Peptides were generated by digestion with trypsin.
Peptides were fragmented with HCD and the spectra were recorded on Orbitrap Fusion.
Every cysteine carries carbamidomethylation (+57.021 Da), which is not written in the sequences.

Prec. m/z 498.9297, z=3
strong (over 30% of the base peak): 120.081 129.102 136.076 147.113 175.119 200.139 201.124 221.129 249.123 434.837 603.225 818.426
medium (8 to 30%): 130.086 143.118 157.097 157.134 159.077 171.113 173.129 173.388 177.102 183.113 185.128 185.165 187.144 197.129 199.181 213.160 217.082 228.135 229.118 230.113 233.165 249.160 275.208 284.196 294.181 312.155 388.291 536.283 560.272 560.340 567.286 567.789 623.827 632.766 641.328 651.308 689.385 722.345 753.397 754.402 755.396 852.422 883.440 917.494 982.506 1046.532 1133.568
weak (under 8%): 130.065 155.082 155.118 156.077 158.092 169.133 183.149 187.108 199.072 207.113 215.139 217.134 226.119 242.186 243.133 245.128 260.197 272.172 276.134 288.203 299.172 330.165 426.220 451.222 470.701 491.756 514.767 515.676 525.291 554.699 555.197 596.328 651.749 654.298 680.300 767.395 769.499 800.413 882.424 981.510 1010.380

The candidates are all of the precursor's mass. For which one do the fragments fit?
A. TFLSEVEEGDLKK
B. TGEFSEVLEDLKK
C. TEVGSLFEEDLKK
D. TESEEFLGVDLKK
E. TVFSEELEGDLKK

The answer is A, TFLSEVEEGDLKK. For the b and y ions, the match counts are 12 for A, 4 for B, 4 for C, 3 for D and 6 for E.

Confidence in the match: almost certain, 99%
Assignments:
120.081 → Imm-F
129.102 → y1-H2O
130.086 → y1-NH3
147.113 → y1
221.129 → a2
249.123 → b2
275.208 → y2
312.155 → int. LSE-H2O
330.165 → int. LSE
388.291 → y3
514.767 → y9-H2O(2+)
560.272 → b5-H2O
560.340 → y5
567.286 → y10(2+)
623.827 → y11(2+)
689.385 → y6
800.413 → y7-H2O
818.426 → y7
917.494 → y8
1046.532 → y9
1133.568 → y10